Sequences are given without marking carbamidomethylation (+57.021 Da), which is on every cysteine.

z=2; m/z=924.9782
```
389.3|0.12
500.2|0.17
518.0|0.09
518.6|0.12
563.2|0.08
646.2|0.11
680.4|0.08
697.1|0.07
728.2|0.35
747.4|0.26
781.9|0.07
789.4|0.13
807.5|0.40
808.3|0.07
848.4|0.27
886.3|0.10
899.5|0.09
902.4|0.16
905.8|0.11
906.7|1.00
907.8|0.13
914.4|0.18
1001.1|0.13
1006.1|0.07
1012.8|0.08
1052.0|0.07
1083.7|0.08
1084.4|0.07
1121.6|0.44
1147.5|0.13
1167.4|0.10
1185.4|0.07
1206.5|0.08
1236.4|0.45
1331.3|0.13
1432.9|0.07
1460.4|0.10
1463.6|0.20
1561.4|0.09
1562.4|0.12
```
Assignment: (+26)-LFVGGLDWSTTQETLR
Probability correct: 90%
PTMs: an acetaldehyde adduct on the N-terminus
Monoisotopic mass: 1847.9418 Da
Intensity explained: 46%
Bond coverage: 12 of 15
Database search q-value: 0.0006
Protein: DAZ-associated protein 1 (DAZAP1, Q96EP5)
Observed mass: 1847.942 Da
Order not shown by the fragments: L1-F2, L15-R16
Assigned peaks: 389.3 -> y3+ +TLR, 518.0 -> y4+ +E, 646.2 -> y5+ +Q, 747.4 -> y6+ +T, 848.4 -> y7+ +T, 1121.6 -> y9+ +WS, 1236.4 -> y10+ +D, 1463.6 -> y13+ +GGL, 781.9 -> y14++ +V, 500.2 -> b5+, 728.2 -> b7+ +LD, 914.4 -> b8+ +W, 1460.4 -> b13+, 1561.4 -> b14+ +T, 1185.4 -> b11-H2O+, 886.3 -> a8+

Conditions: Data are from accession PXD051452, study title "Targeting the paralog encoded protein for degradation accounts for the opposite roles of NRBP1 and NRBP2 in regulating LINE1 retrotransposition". Origin (species): Homo sapiens. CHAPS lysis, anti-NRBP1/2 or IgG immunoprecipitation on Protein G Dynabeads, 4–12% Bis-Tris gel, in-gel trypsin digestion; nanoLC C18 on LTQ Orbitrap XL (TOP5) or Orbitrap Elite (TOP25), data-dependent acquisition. Sample details: strain: MCF-7; material: cells; extract: immunoprecipitate, in-gel trypsin digest. Digestion protease: trypsin. Fragment tolerance: 0.5 m/z.